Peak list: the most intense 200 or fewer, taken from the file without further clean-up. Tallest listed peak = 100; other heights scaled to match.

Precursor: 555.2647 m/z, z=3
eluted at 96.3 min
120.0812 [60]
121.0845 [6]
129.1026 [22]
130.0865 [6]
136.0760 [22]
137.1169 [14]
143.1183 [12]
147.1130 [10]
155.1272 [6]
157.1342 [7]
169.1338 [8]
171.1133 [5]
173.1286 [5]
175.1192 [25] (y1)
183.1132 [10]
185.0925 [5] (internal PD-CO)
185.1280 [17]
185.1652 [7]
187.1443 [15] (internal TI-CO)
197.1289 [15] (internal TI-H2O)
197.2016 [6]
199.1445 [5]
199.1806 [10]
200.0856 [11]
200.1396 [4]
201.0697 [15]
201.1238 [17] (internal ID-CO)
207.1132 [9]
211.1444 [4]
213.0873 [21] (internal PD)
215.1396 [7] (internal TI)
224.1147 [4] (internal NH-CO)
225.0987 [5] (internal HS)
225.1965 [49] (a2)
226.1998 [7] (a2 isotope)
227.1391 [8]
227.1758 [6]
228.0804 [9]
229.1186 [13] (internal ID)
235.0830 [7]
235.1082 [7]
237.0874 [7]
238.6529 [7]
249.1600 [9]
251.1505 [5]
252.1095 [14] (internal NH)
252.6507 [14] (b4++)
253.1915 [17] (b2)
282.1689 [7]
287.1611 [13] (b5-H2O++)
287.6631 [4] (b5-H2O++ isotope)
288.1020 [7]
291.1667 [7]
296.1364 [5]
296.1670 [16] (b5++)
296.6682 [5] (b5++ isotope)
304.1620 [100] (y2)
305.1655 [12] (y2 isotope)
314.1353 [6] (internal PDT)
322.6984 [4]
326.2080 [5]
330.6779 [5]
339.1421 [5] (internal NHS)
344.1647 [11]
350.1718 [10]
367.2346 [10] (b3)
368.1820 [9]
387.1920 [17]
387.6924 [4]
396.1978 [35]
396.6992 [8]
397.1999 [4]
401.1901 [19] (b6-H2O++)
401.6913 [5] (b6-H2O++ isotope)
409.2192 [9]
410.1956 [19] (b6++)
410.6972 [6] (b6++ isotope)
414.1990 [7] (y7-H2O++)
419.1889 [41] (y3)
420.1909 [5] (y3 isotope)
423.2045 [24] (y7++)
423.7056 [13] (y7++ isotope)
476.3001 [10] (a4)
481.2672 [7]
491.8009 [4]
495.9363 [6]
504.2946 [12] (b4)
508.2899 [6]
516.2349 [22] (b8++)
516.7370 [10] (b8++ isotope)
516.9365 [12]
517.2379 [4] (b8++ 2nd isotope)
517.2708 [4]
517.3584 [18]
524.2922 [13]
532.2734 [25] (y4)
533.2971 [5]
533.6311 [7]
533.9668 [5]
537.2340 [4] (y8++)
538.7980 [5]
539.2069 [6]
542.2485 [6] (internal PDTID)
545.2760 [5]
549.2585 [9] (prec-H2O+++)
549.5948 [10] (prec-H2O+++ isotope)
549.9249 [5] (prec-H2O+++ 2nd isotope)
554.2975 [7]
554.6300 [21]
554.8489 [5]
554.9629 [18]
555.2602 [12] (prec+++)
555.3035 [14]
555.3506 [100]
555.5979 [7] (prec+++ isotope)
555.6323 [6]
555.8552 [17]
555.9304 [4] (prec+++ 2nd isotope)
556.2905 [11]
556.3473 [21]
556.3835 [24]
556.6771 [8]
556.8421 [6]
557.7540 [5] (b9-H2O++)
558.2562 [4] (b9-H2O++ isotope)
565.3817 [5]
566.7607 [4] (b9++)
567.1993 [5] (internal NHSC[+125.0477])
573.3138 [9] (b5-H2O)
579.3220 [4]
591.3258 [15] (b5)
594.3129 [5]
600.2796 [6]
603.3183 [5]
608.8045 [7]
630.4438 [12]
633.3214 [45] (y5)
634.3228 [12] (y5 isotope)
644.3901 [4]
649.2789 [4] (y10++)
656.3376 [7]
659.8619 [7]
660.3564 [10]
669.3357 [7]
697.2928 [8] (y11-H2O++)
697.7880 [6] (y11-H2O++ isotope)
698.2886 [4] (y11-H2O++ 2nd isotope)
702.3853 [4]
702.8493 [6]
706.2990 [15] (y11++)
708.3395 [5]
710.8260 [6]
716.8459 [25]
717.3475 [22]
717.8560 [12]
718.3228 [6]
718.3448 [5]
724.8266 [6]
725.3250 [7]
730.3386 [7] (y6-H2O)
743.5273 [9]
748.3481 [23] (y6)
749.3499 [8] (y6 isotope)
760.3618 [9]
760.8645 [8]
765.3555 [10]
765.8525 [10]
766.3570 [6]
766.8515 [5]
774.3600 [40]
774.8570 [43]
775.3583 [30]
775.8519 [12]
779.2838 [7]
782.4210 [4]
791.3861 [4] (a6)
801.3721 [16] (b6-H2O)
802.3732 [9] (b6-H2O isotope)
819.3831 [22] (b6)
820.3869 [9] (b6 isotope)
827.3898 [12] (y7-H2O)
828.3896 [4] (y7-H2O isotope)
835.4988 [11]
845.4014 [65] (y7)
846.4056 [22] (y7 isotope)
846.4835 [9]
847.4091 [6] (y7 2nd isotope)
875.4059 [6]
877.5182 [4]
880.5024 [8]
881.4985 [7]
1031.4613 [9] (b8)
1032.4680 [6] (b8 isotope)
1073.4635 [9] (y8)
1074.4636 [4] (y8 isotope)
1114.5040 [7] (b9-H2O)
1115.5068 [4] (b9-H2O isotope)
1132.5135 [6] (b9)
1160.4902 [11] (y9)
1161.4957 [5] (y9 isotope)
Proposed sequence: [+26.0157]-IINHSC[+125.0477]PDTIDER (confidence 0.70)

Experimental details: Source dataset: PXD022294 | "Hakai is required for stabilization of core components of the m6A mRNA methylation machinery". The origin of the sample is Drosophila melanogaster. Sample conditions: strain: S2R+; material: cells; silac mix: Hakai knockdown (heavy) vs lacZ control knockdown (light), forward. Enzyme: trypsin. Fragmentation by HCD; spectra measured on Q Exactive Plus.